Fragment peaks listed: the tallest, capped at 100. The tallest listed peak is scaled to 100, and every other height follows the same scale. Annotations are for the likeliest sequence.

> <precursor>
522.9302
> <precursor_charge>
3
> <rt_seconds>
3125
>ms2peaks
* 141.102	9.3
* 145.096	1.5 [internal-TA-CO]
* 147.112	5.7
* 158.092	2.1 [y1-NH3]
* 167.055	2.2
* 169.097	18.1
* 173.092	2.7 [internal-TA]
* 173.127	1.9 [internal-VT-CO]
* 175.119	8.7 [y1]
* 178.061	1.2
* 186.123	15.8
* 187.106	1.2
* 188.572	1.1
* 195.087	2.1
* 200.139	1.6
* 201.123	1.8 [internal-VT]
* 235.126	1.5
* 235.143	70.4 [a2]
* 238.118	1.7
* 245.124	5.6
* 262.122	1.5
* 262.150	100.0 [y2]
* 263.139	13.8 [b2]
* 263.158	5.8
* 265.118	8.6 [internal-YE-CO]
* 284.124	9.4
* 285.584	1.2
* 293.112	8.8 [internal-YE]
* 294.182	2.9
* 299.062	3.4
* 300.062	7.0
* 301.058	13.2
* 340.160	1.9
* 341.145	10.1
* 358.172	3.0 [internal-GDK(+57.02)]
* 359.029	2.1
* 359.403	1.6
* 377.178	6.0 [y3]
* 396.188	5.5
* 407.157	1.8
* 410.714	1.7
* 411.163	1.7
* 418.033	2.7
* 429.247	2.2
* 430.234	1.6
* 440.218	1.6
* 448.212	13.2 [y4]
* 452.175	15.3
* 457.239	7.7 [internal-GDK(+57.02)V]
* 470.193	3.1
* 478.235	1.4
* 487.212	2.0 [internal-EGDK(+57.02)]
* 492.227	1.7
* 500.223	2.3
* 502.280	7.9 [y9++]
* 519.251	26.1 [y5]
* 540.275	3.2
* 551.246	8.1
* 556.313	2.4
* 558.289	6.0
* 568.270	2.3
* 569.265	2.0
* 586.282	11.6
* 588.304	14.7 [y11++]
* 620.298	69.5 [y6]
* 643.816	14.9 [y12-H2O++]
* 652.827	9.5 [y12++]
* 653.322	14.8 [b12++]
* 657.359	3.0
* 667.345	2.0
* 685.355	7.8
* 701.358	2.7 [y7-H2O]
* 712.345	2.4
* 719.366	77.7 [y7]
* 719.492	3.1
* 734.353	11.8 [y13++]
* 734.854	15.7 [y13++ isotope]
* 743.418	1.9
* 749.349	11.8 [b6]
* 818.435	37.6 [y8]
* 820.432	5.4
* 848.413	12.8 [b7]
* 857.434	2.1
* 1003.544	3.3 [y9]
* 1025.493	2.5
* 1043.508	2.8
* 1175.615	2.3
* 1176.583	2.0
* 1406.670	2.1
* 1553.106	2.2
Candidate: VYEGDK(+57.02)VVTAADSR (confidence 90%)
Backbone bonds with an ion: 12 of 13; Protein match: FecR protein domain-containing protein (B9G79_06095, A0A1Z3N6U7); Taxon: Bdellovibrio bacteriovorus; Order taken from the database: G4-D5

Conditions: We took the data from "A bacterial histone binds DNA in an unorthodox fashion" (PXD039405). The sample: organism: Bdellovibrio bacteriovorus; material: cells; extract: whole cell extract; method: Q Exactive, HCD, 120 min gradient. Proteolysis: trypsin. The technique used to fragment the peptides was HCD.